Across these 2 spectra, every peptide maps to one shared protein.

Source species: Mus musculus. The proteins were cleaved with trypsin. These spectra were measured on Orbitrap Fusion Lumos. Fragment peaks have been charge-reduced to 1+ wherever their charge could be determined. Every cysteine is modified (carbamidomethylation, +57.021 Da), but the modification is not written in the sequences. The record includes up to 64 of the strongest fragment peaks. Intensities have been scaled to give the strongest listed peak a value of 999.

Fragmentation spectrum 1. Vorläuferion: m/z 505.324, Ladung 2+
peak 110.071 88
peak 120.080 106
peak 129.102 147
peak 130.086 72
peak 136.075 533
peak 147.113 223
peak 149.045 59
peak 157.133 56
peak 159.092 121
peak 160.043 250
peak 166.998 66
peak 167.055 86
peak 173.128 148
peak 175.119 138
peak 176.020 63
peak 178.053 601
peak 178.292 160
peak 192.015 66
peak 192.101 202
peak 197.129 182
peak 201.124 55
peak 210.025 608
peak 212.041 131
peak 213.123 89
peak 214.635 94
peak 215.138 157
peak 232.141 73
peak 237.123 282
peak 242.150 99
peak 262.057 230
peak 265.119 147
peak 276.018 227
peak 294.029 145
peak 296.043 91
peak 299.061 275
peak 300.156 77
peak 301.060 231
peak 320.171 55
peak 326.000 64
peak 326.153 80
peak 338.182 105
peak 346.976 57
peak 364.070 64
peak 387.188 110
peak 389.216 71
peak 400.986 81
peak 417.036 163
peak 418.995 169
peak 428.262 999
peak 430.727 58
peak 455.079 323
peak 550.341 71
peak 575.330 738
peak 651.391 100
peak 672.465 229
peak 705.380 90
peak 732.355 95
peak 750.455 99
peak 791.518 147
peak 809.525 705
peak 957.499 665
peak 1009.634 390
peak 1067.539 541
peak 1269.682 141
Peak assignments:
147.113	y1 +K
672.465	y6
809.525	y7 +H
201.124	b2 +SL
338.182	b3 +H
750.455	b7
129.102	y1-H2O
130.086	y1-NH3
791.518	y7-H2O
320.171	b3-H2O
173.128	a2
110.071	imm. H
Best hit: SLHSILVIK
Probability: 0.99
Close rivals: nothing close

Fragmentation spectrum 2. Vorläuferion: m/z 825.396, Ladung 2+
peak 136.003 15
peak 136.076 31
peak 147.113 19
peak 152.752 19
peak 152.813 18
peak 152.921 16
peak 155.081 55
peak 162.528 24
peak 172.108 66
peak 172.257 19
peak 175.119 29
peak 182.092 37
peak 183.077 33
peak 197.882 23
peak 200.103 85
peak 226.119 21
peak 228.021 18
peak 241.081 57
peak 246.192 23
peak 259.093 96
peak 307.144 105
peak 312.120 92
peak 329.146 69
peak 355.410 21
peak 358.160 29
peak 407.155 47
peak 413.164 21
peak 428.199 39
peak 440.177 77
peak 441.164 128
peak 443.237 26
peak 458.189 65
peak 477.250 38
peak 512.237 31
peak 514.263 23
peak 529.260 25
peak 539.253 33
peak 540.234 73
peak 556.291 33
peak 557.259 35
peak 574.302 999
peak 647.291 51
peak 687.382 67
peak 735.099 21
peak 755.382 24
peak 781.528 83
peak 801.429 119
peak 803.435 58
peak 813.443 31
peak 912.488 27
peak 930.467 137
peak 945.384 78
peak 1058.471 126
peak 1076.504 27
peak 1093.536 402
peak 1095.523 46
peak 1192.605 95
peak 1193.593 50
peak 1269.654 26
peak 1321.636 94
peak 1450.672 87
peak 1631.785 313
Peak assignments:
147.113	y1 +K
307.144	y2 +C
477.250	y4 +GL
574.302	y5 +P
687.382	y6 +I
801.429	y7 +N
930.467	y8 +E
1093.536	y9 +Y
1192.605	y10 +V
1321.636	y11 +E
200.103	b2 +QA
329.146	b3 +E
458.189	b4 +E
557.259	b5 +V
182.092	b2-H2O
183.077	b2-NH3
312.120	b3-NH3
440.177	b4-H2O
441.164	b4-NH3
539.253	b5-H2O
540.234	b5-NH3
1058.471	b9-H2O
172.108	a2
529.260	a5
155.081	internal PG
241.081	internal EE-H2O
259.093	internal EE
358.160	internal EEV
407.155	internal YEN
428.199	internal PGLC
136.076	imm. Y
Best hit: QAEEVYENIPGLCK
Probability: 0.99
Close rivals: nothing close

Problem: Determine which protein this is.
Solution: Ran-binding protein 6 (Ranbp6, Q8BIV3).

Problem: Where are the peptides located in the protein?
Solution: QAEEVYENIPGLCK (36-49), SLHSILVIK (496-504).

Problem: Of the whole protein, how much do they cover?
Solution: Out of 1105 residues, 23; that is 2%.